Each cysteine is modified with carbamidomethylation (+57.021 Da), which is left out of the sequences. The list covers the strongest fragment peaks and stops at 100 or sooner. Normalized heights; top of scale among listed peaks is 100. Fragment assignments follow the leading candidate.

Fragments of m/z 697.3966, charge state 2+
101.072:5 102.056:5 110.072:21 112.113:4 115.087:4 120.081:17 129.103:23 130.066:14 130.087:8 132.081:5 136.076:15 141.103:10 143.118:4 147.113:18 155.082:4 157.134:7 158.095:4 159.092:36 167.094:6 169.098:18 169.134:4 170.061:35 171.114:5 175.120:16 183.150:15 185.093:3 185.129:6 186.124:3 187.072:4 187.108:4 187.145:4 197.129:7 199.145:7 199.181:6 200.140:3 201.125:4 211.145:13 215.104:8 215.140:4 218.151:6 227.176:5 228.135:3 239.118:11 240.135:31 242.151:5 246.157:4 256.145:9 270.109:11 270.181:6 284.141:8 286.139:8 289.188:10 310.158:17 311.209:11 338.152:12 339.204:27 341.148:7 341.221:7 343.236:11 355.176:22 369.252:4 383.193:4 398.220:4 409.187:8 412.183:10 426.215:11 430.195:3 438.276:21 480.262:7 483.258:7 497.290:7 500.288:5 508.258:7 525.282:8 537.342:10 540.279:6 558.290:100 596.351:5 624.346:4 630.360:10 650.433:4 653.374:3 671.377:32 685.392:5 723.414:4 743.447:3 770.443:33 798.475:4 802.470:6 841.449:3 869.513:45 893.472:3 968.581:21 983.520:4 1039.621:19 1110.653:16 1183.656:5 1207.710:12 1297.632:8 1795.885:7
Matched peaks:
y1-H2O	129.103
y1-NH3	130.087
y1	147.113
W immonium	159.092
y2-H2O	200.140
y2-NH3	201.125
y2	218.151
PAA internal	240.135
AAV internal	242.151
a2	256.145
PGD internal	270.109
AVV internal	270.181
b2	284.141
y3	289.188
PAAV internal	339.204
PGDA internal	341.148
AAVV internal	341.221
b3	355.176
AVVV internal	369.252
LPGD internal	383.193
a4	398.220
PGDAA internal	412.183
b4	426.215
PAAVV internal	438.276
a5	497.290
b5	525.282
PAAVVV internal	537.342
y6-H2O	540.279
y6	558.290
b6	624.346
y7	671.377
b7	723.414
y8	770.443
y9	869.513
y10	968.581
y11	1039.621
y12	1110.653
y13	1207.710
Match: WPAAVVVLPGDAAK, probability 0.99
PTMs: none; Mass error: +1.5 ppm; Explained intensity: 56%; Bonds covered: 11 of 13; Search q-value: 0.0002; Protein's organism: Streptomyces rimosus

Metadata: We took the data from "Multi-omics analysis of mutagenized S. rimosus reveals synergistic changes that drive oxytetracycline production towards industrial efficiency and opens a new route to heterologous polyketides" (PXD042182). The sample originates from Streptomyces rimosus subsp. rimosus. Sample details: material: cells. The proteins were cleaved with trypsin. Instrument | Q Exactive HF. The peak lists were processed by MaxQuant, which moves fragments of known charge to their 1+ m/z.